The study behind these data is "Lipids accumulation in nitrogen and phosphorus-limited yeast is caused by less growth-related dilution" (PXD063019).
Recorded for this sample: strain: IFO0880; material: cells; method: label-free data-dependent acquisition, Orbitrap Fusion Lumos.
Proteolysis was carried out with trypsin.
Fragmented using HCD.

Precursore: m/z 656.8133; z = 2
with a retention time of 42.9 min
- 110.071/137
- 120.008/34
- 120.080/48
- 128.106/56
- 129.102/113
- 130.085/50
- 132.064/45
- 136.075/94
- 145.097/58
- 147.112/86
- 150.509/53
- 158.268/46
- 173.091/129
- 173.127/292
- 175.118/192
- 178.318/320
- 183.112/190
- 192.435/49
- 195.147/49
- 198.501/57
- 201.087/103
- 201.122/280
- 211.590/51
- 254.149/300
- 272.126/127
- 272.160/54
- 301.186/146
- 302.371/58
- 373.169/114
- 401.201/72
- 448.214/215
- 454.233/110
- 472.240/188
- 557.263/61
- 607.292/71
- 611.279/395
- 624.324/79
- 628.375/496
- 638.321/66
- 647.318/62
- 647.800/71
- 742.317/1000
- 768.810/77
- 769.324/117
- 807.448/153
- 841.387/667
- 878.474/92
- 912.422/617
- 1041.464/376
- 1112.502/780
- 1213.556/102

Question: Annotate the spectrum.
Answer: 175.118: y1, 448.214: y4, 611.279: y5, 742.317: y6, 841.387: y7, 912.422: y8, 1041.464: y9, 1112.502: y10, 1213.556: y11, 201.122: b2, 272.160: b3, 401.201: b4, 472.240: b5, 183.112: b2-H2O, 254.149: b3-H2O, 454.233: b5-H2O, 173.127: a2, 647.800: p-H2O^2, 145.097: int. TA-CO, 173.091: int. TA, 201.087: int. AE, 272.126: int. AEA, 373.169: int. TAEA, 136.075: Y immonium

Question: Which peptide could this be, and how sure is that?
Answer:
- VTAEAVMYASDR (confidence 99%)

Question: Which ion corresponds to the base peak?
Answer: m/z 742.317, ion y6, the last 6 residues (MYASDR), charge 1+.